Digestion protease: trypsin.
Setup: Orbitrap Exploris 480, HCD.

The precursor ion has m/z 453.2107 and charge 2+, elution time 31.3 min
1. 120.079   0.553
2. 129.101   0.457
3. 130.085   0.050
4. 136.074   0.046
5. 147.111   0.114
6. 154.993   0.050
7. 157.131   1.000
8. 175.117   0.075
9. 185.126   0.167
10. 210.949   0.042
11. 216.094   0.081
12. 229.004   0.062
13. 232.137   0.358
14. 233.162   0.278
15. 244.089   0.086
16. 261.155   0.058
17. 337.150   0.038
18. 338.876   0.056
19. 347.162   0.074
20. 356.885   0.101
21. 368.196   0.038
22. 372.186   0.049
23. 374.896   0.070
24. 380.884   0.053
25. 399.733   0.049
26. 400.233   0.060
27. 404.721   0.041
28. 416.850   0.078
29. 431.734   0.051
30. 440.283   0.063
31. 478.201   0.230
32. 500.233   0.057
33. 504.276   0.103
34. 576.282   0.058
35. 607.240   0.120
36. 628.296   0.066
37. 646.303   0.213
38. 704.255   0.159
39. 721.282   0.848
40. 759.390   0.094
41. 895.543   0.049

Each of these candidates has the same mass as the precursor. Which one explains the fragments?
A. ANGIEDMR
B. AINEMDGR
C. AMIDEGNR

Choice B (AINEMDGR).

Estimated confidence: high
Peak identities: {"y1 +R": 175.117, "y2 +G": 232.137, "y3 +D": 347.162, "y4 +M": 478.201, "y5 +E": 607.240, "y6 +N": 721.282, "b2 +AI": 185.126, "y6-NH3": 704.255, "a2": 157.131, "NE-CO internal": 216.094, "NE internal": 244.089}